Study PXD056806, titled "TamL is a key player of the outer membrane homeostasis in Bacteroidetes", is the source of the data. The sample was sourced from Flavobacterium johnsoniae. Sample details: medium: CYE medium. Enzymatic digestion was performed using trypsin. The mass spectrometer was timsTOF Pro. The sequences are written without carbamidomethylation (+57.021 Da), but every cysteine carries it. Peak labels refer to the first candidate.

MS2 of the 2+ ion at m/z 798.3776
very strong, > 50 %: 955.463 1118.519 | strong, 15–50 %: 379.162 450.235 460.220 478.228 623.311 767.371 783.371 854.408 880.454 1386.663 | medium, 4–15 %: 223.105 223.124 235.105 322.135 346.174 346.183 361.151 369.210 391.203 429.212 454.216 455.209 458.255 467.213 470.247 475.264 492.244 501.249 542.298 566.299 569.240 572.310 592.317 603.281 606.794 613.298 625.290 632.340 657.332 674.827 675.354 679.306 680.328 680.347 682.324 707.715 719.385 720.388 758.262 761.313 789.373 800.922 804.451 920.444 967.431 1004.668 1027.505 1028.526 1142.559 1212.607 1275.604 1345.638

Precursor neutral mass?
Applying (m/z − 1.00728) × 2 yields 1594.741 Da.

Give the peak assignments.
454.22: y3, 569.24: y4, 682.32: y5, 783.37: y6, 854.41: y7, 955.46: y8, 1118.52: y9, 1345.64: y12, 322.14: b3, 379.16: b4, 478.23: b5, 1027.51: b10, 1142.56: b11, 361.15: b4-H2O, 460.22: b5-H2O, 223.11: a2, 450.24: a5, 789.37: precursor-H2O++

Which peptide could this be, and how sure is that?
* SYAGVYTATIDFCK, confident

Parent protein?
Isocitrate dehydrogenase [NADP] (SAMN05444388_10679, A0A1M5PWD0), residues 380 to 393.